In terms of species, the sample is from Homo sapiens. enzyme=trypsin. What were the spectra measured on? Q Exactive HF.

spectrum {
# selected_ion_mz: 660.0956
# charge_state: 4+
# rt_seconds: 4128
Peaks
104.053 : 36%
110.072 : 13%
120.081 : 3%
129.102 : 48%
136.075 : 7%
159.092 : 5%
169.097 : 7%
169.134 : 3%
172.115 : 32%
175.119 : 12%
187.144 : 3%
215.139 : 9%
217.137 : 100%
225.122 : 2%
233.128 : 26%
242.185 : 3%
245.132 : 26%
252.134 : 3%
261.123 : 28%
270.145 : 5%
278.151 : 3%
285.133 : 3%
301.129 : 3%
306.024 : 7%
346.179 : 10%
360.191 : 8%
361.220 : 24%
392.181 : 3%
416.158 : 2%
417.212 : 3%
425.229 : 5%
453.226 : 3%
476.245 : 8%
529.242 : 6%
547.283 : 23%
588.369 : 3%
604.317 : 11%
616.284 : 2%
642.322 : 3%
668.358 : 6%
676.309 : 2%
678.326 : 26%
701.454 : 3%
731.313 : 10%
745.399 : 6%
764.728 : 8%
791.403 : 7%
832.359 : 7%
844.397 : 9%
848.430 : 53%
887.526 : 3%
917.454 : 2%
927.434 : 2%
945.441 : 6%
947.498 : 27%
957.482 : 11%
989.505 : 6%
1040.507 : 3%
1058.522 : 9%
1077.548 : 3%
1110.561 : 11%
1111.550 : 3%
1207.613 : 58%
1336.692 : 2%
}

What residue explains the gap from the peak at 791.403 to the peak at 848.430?
A gap of 57.027 fits glycine (G), residue mass 57.021.

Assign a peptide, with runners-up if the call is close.
MLTPAFHYDILKPYVGLMADSVR [99%]

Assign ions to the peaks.
175.119 -> y1 | 361.220 -> y3 | 476.245 -> y4 | 547.283 -> y5 | 678.326 -> y6 | 791.403 -> y7 | 848.430 -> y8 | 947.498 -> y9 | 1110.561 -> y10 | 1207.613 -> y11 | 604.317 -> y11²⁺ | 668.358 -> y12²⁺ | 764.728 -> y20³⁺ | 245.132 -> b2 | 346.179 -> b3 | 217.137 -> a2 | 169.097 -> internal-PA | 187.144 -> internal-LT-CO | 215.139 -> internal-LT | 233.128 -> internal-PY-CO | 242.185 -> internal-LK | 252.134 -> internal-TPA-H2O | 261.123 -> internal-PY | 270.145 -> internal-TPA | 285.133 -> internal-FH | 301.129 -> internal-HY | 360.191 -> internal-PYV | 392.181 -> internal-YDI | 416.158 -> internal-HYD | 417.212 -> internal-TPAF | 453.226 -> internal-PAFH | 529.242 -> internal-HYDI | 616.284 -> internal-PAFHY | 731.313 -> internal-PAFHYD | 104.053 -> immonium M | 110.072 -> immonium H | 120.081 -> immonium F | 136.075 -> immonium Y

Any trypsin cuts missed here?
Count: 0.